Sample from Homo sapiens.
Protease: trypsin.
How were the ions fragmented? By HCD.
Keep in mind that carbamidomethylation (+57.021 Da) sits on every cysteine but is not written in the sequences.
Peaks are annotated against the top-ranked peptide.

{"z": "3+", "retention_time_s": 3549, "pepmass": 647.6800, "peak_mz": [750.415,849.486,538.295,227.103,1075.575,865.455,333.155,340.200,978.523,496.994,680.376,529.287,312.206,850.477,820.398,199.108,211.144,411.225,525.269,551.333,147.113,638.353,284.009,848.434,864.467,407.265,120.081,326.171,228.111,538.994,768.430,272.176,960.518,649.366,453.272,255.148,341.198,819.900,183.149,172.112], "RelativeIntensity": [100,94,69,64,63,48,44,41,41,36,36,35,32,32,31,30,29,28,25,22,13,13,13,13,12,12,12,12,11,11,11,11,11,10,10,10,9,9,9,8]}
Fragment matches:
mz,ion
147.113,y1
407.265,y3
649.366,y5
750.415,y6
849.486,y7
978.523,y8
1075.575,y9
538.295,y9++
960.518,y8-H2O
529.287,y9-H2O++
848.434,b7-H2O
183.149,internal LP-CO
199.108,internal PE-CO
211.144,internal LP
227.103,internal PE
326.171,internal PEV
411.225,internal PLEA
453.272,internal LPLE
525.269,internal PLEAN
120.081,Imm-F
Leading candidate: [+42.0106]-WLPLEANPEVTNQFLK
Certainty: 90%
PTMs: acetylation on the N-terminus | Chemical formula: C91H137N21O26 | Precursor mass error: +7.1 ppm | Matched intensity: 61% | Source protein: Ubiquitin carboxyl-terminal hydrolase isozyme L3 (UCHL3, P15374) | Residues: 6-21 | Protein's organism: Homo sapiens